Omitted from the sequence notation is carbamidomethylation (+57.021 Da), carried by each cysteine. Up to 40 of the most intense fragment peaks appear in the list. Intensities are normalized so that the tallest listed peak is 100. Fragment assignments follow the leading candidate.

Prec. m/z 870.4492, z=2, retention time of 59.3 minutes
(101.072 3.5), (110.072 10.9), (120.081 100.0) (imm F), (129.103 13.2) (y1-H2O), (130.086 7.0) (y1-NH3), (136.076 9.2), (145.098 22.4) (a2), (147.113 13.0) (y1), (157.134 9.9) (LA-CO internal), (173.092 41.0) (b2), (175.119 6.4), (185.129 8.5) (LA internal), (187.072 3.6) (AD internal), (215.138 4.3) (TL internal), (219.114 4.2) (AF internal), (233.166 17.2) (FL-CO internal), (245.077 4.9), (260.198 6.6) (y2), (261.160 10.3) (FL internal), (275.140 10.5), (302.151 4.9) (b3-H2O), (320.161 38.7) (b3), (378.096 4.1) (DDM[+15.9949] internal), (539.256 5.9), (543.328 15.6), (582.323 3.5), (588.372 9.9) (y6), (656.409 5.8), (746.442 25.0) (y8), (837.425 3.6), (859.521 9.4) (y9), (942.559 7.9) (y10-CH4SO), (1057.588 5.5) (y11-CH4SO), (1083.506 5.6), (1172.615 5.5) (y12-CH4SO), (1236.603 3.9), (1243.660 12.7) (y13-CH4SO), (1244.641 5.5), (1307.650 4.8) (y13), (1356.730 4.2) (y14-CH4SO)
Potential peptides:
1) TAFLADDM[+15.9949]LGTGGTLLK 85%
2) TAFIADDM[+15.9949]LGTGGTLLK 10%
The I/L forms fit the peaks equally well.
Mods: oxidation on M8; Molecular formula: C76H126N18O26S; Precursor mass error: +1.6 ppm; Cleavages seen: 8 of 16; Precursor neutral mass: 1738.884 Da; Order not fixed by the main ion series: T1-A2, A5-M8, G10-T11, G12-L15

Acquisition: The sample: material: cell pellet. Digestion enzyme: trypsin. Analysis was carried out on Q Exactive.